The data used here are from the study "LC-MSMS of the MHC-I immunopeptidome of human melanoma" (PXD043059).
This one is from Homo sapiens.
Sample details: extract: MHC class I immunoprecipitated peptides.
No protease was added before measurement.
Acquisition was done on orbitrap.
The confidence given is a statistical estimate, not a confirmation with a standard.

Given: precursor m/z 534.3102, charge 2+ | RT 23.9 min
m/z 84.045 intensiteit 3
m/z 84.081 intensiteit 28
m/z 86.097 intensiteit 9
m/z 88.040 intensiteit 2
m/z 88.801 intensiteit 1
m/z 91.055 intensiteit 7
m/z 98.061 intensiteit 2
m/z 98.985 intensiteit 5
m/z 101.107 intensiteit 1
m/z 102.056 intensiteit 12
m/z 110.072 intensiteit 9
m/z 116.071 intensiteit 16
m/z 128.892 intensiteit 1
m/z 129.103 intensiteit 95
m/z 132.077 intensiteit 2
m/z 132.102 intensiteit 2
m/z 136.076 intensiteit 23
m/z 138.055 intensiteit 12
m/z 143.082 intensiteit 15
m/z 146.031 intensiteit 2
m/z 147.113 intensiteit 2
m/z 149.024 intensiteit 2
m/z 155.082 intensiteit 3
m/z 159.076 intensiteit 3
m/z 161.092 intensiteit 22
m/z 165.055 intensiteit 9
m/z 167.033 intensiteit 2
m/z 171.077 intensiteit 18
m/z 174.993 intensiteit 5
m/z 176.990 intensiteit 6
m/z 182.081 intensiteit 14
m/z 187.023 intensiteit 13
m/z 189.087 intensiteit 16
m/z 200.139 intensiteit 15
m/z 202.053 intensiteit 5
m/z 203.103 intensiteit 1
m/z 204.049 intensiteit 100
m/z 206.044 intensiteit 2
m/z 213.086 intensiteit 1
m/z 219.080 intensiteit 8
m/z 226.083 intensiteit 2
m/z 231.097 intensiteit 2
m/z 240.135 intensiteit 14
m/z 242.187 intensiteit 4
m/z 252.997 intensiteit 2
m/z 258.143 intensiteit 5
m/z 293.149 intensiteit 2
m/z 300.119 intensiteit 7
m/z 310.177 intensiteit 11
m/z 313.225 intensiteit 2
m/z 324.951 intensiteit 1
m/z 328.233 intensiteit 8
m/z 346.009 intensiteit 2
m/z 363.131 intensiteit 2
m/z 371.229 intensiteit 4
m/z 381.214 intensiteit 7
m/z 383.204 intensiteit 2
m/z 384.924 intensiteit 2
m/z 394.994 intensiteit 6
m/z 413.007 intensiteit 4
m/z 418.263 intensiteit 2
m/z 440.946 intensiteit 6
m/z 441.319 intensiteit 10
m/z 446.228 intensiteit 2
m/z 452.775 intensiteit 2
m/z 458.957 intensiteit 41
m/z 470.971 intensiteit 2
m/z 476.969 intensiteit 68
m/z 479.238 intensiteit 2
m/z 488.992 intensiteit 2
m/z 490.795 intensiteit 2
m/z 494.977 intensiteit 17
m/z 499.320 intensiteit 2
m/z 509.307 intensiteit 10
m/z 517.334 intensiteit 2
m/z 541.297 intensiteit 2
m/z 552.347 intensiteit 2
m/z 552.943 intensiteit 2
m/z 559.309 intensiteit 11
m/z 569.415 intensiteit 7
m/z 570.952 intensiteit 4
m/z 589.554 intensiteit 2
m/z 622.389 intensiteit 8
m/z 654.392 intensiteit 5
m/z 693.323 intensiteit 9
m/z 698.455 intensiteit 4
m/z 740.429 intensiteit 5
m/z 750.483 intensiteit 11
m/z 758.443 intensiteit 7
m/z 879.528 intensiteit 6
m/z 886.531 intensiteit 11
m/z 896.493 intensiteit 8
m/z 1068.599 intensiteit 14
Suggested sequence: STEKIKAKY, probability 0.99
Chemical formula: C48H82N12O15; Share of listed intensity explained: 31%; Bond coverage: 8 of 8; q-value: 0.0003
What each peak is: 84.08 (immonium K-NH3); 136.08 (immonium Y); 161.09 (a2); 171.08 (b2-H2O); 189.09 (b2); 182.08 (y1); 102.06 (immonium E); 310.18 (y2); 559.31 (b5); 750.48 (y6); 886.53 (b8); 441.32 (int. KIKA); 509.31 (y4); 86.10 (immonium L/I); 622.39 (y5); 328.23 (int. KAK); 758.44 (b7); 381.21 (y3); 300.12 (b3-H2O); 879.53 (y7); 740.43 (b7-H2O); 371.23 (int. EKI); 84.05 (immonium E-H2O); 541.30 (b5-H2O); 446.23 (b4); 490.80 (y8^2); 313.23 (int. IKA); 293.15 (y2-NH3); 101.11 (immonium K)